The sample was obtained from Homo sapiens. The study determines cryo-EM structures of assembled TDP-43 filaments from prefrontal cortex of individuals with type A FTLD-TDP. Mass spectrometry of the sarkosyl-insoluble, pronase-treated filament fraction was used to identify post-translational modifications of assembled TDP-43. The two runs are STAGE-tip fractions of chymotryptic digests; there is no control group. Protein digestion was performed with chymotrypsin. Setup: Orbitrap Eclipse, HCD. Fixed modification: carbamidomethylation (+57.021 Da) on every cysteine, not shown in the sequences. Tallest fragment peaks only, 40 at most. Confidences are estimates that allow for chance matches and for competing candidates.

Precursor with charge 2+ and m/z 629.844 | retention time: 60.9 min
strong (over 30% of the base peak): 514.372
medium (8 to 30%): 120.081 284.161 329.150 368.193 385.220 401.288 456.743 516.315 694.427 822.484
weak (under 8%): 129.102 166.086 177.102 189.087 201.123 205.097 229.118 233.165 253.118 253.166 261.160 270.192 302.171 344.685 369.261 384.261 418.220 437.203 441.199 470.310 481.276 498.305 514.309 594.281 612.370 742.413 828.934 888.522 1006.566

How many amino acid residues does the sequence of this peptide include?
The peptide is 11 residues long.

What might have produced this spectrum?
{"VIRPLDQPSSF": "99%"}

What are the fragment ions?
imm. F 120.081, y1 166.086, y2 253.118, b3 369.261, y4 437.203, b6 694.427, b7 822.484, b9 1006.566

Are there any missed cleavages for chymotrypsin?
1; cleavage was missed after L5.

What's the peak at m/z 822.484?
The peak at m/z 822.484 comes from b7, that is, the first 7 residues (VIRPLDQ), charge 1+.

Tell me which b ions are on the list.
b3, b6, b7 and b9.

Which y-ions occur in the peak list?
y1, y2 and y4.